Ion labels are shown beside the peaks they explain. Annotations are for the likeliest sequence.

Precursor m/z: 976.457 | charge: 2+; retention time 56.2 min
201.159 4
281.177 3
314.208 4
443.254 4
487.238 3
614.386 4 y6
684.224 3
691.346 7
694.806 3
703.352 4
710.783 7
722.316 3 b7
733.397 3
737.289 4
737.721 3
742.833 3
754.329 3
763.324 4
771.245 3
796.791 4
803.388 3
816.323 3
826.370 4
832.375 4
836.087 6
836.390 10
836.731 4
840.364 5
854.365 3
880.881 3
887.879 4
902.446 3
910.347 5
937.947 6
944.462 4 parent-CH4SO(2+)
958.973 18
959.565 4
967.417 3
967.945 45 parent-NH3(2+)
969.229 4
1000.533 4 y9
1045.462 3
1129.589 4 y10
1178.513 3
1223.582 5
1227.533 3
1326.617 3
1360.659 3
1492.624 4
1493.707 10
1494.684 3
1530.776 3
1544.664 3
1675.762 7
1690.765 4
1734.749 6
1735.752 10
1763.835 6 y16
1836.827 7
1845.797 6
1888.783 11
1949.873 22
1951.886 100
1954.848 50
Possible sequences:
1) TSSM(ox)GLETEEQEPSIIGK - 40%
2) none of these - 60%

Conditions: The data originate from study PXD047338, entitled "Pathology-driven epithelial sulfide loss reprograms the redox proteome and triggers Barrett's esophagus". The sample was taken from Homo sapiens. Conditions of this sample: material: esophageal biopsy. The proteins had been digested by trypsin. Data acquired on timsTOF Pro 2.